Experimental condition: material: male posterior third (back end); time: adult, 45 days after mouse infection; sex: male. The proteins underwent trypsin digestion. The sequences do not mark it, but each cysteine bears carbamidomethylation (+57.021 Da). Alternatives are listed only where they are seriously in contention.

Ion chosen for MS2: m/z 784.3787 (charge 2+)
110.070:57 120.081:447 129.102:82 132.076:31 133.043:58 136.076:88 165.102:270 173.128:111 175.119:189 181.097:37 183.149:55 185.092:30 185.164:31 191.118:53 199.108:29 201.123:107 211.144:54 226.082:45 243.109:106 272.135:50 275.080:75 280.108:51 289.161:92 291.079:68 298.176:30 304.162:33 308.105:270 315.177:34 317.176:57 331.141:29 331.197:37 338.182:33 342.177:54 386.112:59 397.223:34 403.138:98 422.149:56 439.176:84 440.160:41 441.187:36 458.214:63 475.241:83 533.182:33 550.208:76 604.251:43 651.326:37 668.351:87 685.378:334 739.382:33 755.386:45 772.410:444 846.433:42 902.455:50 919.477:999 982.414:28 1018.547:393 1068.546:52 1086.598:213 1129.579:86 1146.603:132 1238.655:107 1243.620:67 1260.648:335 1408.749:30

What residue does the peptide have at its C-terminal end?
The residue is arginine (R).

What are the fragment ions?
- y1, 175.119
- y2, 289.161
- y3, 475.241
- y5, 685.378
- y6, 772.410
- y7, 919.477
- y8, 1018.547
- y9, 1146.603
- y10, 1260.648
- b2, 308.105
- b3, 422.149
- b4, 550.208
- y2-NH3, 272.135
- y3-NH3, 458.214
- y5-NH3, 668.351
- y6-NH3, 755.386
- y7-NH3, 902.455
- y9-NH3, 1129.579
- y10-NH3, 1243.620
- b4-NH3, 533.182
- a2, 280.108
- int(PL-CO), 183.149
- int(SP), 185.092
- int(PL), 211.144
- int(NQ), 243.109
- int(CN), 275.080
- int(SPL), 298.176
- int(NQV), 342.177
- int(PLW), 397.223
- int(CNQ), 403.138
- immonium F, 120.081
- immonium C(cam), 133.043

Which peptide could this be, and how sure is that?
1. FCNQVFSPLWNR: firm, 99%

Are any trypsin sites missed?
None were missed.

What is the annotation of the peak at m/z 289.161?
The m/z 289.161 peak is y2, meaning the last 2 residues (NR), charge 1+.

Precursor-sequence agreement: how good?
Expected m/z 784.3774; deviation +1.7 ppm.

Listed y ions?
y1, y2, y3, y5, y6, y7, y8, y9 and y10.